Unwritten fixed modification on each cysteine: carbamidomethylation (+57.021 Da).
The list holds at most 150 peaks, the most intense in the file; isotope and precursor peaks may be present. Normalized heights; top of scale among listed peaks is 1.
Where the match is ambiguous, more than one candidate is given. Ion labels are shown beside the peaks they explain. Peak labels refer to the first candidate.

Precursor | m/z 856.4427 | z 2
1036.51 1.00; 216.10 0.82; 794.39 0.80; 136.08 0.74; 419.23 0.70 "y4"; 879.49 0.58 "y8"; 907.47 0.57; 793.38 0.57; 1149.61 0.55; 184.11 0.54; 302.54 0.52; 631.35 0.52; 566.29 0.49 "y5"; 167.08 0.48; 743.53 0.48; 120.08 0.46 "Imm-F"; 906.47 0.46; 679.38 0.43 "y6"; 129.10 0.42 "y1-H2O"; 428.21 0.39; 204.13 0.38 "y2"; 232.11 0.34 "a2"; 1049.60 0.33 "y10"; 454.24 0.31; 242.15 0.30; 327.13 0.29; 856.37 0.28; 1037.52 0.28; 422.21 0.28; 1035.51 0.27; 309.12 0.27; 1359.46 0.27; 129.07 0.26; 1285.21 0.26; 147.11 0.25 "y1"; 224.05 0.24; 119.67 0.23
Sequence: QMSTSQGLSILFSQGK, 0.90
Precursor error: +5.7 ppm
Intensity explained: 27%
Backbone bonds with an ion: 7 of 15
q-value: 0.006
Protein match: Uncharacterized protein (BN1205_013070, B9PYE0)
Measured neutral mass: 1710.871 Da
Order not fixed by the main ion series: Q1-Q6, G7-L8, S9-I10, S13-Q14

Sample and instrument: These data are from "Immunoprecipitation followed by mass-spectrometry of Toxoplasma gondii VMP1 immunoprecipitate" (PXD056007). The sample under study is from Toxoplasma gondii RH. Sample details: strain: RH TIR1; material: tachyzoites grown in human foreskin fibroblasts; genotype: VMP1 auxin-inducible degron, HA-tagged; treatment: no auxin (IAA); time: 48 h post-infection; extract: anti-HA immunoprecipitate. Digested with trypsin. Fragmentation by HCD; spectra measured on Q Exactive HF.